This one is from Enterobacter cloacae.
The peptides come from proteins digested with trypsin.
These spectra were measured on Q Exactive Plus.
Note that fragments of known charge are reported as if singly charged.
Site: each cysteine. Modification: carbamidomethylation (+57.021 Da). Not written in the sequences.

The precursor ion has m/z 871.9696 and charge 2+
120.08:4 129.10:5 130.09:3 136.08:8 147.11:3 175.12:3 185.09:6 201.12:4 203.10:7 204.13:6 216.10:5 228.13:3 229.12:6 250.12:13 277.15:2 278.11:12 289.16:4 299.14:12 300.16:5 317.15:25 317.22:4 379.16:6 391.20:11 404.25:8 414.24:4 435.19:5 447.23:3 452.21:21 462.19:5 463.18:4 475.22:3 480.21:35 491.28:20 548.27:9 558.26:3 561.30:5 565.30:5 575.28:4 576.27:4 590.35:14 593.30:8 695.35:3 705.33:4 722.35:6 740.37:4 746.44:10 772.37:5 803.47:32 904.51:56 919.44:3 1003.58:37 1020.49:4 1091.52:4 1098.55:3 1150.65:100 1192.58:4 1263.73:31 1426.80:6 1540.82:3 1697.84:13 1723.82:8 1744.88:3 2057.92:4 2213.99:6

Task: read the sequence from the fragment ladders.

Neutral precursor mass: 1741.925 Da, from m/z 871.9696 at charge 2+.

y-ion series, C-terminus onward, starting at 19.018 (water plus a proton):
y1 147.11: +128.09 = K
y2 204.13: +57.02 = G
y3 317.22: +113.09 = L/I
y4 404.25: +87.03 = S
y5 491.28: +87.03 = S
y6 590.35: +99.07 = V
y? 746.44: +156.09 = possibly R, or G + V
y? 803.47: +57.03 = G
y? 904.51: +101.04 = T
y? 1003.58: +99.07 = V
y? 1150.65: +147.07 = F
y? 1263.73: +113.08 = L/I
y? 1426.80: +163.07 = Y
MH+ exceeds the last y ion by 316.13, corresponding to possibly C(+57.02) + R

b ladder, starting at 1.007 for a proton, read from the N-terminus:
b2 203.10: +202.09 = possibly A + M, or T + T
b3 317.15: +114.05 = N
b4 480.21: +163.06 = Y
b5 593.30: +113.09 = L/I
b6 740.37: +147.07 = F

What the steps support is {202.09}NYLFVTG{156.09}VSSLGK; they leave the rest open. L = Leu or Ile.

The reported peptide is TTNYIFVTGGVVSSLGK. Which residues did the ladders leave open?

TT weighs 202.095, for the gap of 202.09.
GV weighs 156.090, for the gap of 156.09.
Its calculated mass is 1741.925 Da, and the precursor gives 1741.925.

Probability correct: 99%
Peaks accounted for:
- 147.11: y(1) +K
- 204.13: y(2) +G
- 317.22: y(3) +L
- 404.25: y(4) +S
- 491.28: y(5) +S
- 590.35: y(6) +V
- 746.44: y(8) +GV
- 803.47: y(9) +G
- 904.51: y(10) +T
- 1003.58: y(11) +V
- 1150.65: y(12) +F
- 1263.73: y(13) +I
- 1426.80: y(14) +Y
- 203.10: b(2) +TT
- 317.15: b(3) +N
- 480.21: b(4) +Y
- 593.30: b(5) +I
- 740.37: b(6) +F
- 129.10: y(1)-H2O
- 130.09: y(1)-NH3
- 185.09: b(2)-H2O
- 299.14: b(3)-H2O
- 463.18: b(4)-NH3
- 575.28: b(5)-H2O
- 576.27: b(5)-NH3
- 722.35: b(6)-H2O
- 452.21: a(4)
- 565.30: a(5)
- 201.12: internal-VT
- 216.10: internal-TN
- 250.12: internal-NY-CO
- 277.15: internal-YI
- 278.11: internal-NY
- 379.16: internal-TNY
- 391.20: internal-NYI
- 120.08: imm. F
- 136.08: imm. Y